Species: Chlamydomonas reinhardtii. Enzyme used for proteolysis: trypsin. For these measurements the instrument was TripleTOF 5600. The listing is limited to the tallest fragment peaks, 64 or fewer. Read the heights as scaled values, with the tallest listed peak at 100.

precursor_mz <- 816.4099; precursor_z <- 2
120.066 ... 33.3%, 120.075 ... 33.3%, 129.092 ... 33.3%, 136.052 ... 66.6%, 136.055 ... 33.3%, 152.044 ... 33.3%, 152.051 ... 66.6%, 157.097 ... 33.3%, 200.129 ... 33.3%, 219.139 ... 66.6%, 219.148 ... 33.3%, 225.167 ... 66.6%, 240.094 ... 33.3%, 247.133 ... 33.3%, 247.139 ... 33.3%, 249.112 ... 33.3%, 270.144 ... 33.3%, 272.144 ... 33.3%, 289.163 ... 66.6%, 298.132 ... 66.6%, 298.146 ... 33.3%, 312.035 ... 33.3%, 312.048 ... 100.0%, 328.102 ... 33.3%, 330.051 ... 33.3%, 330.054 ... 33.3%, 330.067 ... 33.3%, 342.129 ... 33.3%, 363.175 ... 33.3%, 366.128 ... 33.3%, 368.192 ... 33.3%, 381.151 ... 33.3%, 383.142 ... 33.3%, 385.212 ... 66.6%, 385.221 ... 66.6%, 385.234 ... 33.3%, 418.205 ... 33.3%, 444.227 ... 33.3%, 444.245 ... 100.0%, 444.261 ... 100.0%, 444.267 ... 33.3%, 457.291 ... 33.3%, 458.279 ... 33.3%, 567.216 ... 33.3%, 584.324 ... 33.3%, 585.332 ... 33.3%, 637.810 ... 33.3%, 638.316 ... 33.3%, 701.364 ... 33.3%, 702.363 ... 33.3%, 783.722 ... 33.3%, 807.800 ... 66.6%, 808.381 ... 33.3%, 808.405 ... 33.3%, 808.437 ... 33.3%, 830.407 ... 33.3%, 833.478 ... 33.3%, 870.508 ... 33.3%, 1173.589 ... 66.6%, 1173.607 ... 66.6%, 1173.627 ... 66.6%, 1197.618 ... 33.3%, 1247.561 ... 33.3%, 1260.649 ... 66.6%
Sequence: RLDSIGVENTEENR
Match confidence: 0.90
Molecular formula: C65H110N22O27
Precursor error: +8.7 ppm
Matched intensity: 8%
Protein: Fructose-bisphosphate aldolase 1, chloroplastic (ALDCHL, Q42690)
Species: Chlamydomonas reinhardtii
Residues whose order the peaks leave open: R1-D3, S4-I5, G6-E11, N13-R14
Annotation: 289.163 y2; 368.192 b3-NH3; 385.221 b3; 418.205 y3; 585.332 b5